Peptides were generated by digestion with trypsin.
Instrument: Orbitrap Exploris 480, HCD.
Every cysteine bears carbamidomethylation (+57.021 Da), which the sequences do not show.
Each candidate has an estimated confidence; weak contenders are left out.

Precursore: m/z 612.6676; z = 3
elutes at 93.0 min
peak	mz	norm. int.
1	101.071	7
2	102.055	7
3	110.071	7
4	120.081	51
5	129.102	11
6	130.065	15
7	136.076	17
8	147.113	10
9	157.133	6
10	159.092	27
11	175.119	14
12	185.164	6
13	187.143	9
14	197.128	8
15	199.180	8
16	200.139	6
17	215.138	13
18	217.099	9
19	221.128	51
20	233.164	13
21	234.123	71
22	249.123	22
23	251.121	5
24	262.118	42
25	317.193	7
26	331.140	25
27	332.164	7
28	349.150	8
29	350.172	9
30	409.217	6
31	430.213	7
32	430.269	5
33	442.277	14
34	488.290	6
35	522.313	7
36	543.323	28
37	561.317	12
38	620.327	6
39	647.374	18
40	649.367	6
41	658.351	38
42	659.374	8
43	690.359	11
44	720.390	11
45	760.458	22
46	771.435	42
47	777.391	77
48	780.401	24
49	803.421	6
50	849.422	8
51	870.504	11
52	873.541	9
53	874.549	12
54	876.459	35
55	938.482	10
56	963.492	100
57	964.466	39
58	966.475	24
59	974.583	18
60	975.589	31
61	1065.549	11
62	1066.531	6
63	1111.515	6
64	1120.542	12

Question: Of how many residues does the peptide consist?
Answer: Its length is 18 residues.

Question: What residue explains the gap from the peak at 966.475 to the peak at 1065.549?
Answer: For a gap of 99.074, the match is valine (V), with residue mass 99.068.

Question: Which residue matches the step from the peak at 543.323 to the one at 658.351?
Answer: The difference is 115.028, which corresponds to aspartate (D), residue mass 115.027.

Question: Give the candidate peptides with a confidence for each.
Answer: SLHAISGGGWVIDTPGIR, high

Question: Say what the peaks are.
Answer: y(1) +R = 175.119, y(4) +PGI = 442.277, y(5) +T = 543.323, y(6) +D = 658.351, y(7) +I = 771.435, y(8) +V = 870.504, b(4) = 409.217, b(9) = 780.401, b(10) +W = 966.475, b(11) +V = 1065.549, a(10) = 938.482, immonium H = 110.071, immonium W = 159.092
Probable co-eluting peptide: NFSVSEMLAAR/2 at m/z 612.80, with b(2) = 262.118, y(3) = 317.193, b(3) = 349.150, y(5) = 561.317, y(6) = 690.359, y(7) = 777.391, y(8) = 876.459, y(9) = 963.492